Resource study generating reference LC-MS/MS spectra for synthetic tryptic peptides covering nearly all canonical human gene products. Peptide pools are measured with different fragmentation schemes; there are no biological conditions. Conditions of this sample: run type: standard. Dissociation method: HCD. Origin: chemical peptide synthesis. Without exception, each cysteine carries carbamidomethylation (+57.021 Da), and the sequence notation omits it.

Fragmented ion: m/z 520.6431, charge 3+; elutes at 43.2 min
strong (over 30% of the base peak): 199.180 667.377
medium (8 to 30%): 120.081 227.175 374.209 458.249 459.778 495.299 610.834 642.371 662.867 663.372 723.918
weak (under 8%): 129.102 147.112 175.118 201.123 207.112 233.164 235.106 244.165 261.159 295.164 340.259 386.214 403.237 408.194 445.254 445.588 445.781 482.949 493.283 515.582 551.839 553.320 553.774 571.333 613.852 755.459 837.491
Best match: LILDRHGLALPWR
Estimated probability: 99%
Intensity explained: 69% | Bonds covered: 9 of 12 | Precursor neutral mass: 1558.907 Da | Order not shown by the fragments: R5-G7, P11-W12
Peaks accounted for:
mz,ion
175.118,y1
458.249,y3
571.333,y4
642.371,y5
755.459,y6
553.320,y9^2
610.834,y10^2
667.377,y11^2
445.254,y11^3
723.918,y12^2
482.949,y12^3
227.175,b2
340.259,b3
403.237,b7^2
459.778,b8^2
495.299,b9^2
551.839,b10^2
199.180,a2
445.588,y11^3 M+1